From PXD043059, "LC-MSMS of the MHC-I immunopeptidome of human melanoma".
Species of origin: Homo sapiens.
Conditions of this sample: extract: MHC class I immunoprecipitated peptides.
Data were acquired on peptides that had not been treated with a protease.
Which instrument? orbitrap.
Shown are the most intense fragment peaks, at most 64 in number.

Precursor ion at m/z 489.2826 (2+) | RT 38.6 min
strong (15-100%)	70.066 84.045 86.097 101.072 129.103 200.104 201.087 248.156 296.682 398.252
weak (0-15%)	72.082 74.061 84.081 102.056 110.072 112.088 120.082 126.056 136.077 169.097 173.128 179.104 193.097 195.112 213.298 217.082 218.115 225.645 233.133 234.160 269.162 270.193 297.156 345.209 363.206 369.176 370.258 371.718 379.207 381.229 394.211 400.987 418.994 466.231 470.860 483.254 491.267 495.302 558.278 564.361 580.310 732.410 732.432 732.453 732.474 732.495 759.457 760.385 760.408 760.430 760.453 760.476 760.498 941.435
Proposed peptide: RLQPPPAQA - 0.99
Molecular formula: C43H72N14O12
Monoisotopic mass: 976.5454 Da
Observed mass: 976.551 Da
Residues the ladder does not order: R1-L2, Q8-A9
Matched peaks: immonium P (70.066), immonium Q-NH3 (84.045), immonium L/I (86.097), immonium Q (101.072), immonium R-NH3 (112.088), internal-PA (169.097), internal-PP (195.112), y2-H2O+ (200.104), y2-NH3+ (201.087), y2+ (218.115), b4++ (248.156), b2+ (270.193), b5++ (296.682), internal-PAQ (297.156), b6++ (345.209), internal-PPPA (363.206), y4-NH3+ (369.176), a3+ (370.258), b7-H2O++ (371.718), b3-NH3+ (381.229), internal-PPAQ (394.211), b3+ (398.252), y5-NH3+ (466.231), y5+ (483.254), b4+ (495.302), y6+ (580.310), a7+ (732.453), b7+ (760.453)